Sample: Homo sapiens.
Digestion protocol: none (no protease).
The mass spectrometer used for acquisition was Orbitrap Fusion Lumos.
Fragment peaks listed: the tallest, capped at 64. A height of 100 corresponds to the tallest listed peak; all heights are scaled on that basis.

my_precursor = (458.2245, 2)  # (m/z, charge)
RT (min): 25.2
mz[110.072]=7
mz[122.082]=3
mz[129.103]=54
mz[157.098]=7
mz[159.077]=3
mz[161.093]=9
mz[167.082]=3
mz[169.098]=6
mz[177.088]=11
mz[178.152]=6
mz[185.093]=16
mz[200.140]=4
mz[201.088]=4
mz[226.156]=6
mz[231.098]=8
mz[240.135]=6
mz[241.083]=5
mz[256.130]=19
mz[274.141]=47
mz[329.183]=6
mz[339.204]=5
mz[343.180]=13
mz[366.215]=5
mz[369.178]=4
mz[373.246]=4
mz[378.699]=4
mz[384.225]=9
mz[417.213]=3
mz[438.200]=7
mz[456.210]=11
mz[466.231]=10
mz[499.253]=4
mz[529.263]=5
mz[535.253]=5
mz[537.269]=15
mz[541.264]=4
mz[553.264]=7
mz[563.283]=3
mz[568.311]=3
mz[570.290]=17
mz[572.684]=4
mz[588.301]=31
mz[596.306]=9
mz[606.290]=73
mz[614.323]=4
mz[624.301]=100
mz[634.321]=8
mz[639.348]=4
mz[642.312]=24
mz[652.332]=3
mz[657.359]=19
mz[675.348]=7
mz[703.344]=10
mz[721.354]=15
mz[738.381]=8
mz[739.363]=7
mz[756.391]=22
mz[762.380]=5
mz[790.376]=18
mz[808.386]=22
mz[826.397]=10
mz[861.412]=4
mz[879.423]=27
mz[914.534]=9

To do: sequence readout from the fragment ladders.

Since the precursor at m/z 458.2245 has charge 2+, its neutral mass is 914.434 Da.

In the y series, reading runs from the C-terminus and begins at water plus a proton (19.018):
y2 177.088: +158.070 = possibly A + S, or G + T (order not shown)
y3 274.141: +97.053 = P
y? 529.263: +255.122 = a gap (residues unknown)
y? 657.359: +128.096 = K
MH+ exceeds the last y ion by 258.08, corresponding to a mass that would fit E + E

b ions read from the N-terminal end; the starting point is a proton (1.007):
b? 642.312: +641.305 = a gap (residues unknown)
b? 739.363: +97.051 = P
b? 826.397: +87.034 = S
From the last b ion to the whole peptide (MH+, less water): 71.03 = A

Together the steps give [gap 258.08]K[gap 255.122]PSA, with each open stretch written as its mass.

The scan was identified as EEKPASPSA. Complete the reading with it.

258.08: EE, 258.085 by calculation
255.122: PAS, 255.122 by calculation
Calculated mass 914.435 Da; observed 914.434 Da.

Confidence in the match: 99%
Assigned peaks: {"157.098": "SP-CO internal", "159.077": "y2-H2O", "167.082": "SP-H2O internal", "169.098": "PA internal", "177.088": "y2", "185.093": "SP internal", "226.156": "KP internal", "231.098": "a2", "241.083": "b2-H2O", "256.130": "y3-H2O", "274.141": "y3", "329.183": "y7++", "369.178": "b3-H2O", "384.225": "KPAS internal", "466.231": "b4-H2O", "529.263": "y6", "537.269": "b5-H2O", "624.301": "b6-H2O", "639.348": "y7-H2O", "642.312": "b6", "657.359": "y7", "721.354": "b7-H2O", "739.363": "b7", "808.386": "b8-H2O", "826.397": "b8"}